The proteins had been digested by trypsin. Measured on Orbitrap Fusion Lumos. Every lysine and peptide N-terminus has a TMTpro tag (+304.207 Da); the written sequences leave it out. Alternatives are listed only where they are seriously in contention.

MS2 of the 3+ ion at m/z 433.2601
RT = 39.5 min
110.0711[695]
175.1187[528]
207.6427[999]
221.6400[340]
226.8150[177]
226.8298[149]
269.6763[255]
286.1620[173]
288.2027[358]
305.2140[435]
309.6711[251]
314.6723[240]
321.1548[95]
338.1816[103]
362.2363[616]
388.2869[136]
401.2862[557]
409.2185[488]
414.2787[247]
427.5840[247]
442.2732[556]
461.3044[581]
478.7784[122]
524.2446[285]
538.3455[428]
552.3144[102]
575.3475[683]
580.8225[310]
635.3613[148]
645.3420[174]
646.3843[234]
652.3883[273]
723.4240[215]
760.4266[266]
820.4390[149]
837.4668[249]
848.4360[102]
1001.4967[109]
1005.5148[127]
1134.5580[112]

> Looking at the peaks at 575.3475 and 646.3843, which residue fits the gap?
The peaks are 71.0368 apart, matching alanine (A) with residue mass 71.0371.

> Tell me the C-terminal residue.
That is arginine (R).

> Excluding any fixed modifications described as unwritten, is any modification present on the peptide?
No, none.

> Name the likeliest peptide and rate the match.
  GVNANHIIR (almost certain, 99%)

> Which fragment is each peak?
110.0711: H immonium
175.1187: y1
269.6763: y4^2
288.2027: y2
305.2140: tag ion
362.2363: b1
401.2862: y3
427.5840: precursor-17^3
461.3044: b2
538.3455: y4
575.3475: b3
635.3613: y5-17
646.3843: b4
652.3883: y5
723.4240: y6
760.4266: b5
820.4390: y7-17
837.4668: y7